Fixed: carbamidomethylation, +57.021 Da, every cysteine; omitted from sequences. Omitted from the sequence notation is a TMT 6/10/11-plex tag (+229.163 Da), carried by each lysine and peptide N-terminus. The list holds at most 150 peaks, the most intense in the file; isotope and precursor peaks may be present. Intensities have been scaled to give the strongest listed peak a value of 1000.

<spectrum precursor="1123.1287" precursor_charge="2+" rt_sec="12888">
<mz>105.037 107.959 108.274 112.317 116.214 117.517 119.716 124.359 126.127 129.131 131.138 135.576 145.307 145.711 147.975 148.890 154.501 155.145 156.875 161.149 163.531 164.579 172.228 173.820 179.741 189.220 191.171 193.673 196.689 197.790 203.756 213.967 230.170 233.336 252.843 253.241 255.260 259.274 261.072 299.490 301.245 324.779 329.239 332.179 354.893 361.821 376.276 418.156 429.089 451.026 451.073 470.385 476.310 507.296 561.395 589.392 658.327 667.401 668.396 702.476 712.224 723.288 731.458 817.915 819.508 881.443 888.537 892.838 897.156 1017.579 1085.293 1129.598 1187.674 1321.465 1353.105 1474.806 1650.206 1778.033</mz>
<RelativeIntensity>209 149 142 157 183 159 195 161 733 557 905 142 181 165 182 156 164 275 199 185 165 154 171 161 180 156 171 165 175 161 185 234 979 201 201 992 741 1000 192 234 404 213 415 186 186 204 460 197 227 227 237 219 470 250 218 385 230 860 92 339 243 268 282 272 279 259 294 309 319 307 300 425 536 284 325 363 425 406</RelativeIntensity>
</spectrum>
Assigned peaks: 126.127 is tag reporter; 129.131 is tag reporter; 131.138 is tag reporter; 230.170 is cleaved tag; 301.245 is a1; 329.239 is b1; 376.276 is y1; 476.310 is b2; 561.395 is a3; 589.392 is b3; 667.401 is y4; 702.476 is b4; 888.537 is b6; 1017.579 is b7; 1129.598 is y8; 1187.674 is b9
Match: VFLLGEEVALYDGAYK
ID confidence: 99%
PTMs: only the fixed ones
Monoisotopic mass: 2244.2448 Da
Precursor mass error: -0.9 ppm
Intensity explained: 35%
Cleavages seen: 10 of 15
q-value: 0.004
Species: Mytilus galloprovincialis
Measured neutral mass: 2244.243 Da

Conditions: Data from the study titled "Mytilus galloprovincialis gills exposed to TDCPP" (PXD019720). The sample originates from Mytilus galloprovincialis. For digestion, trypsin was used. The peptides were measured on LTQ Orbitrap Elite.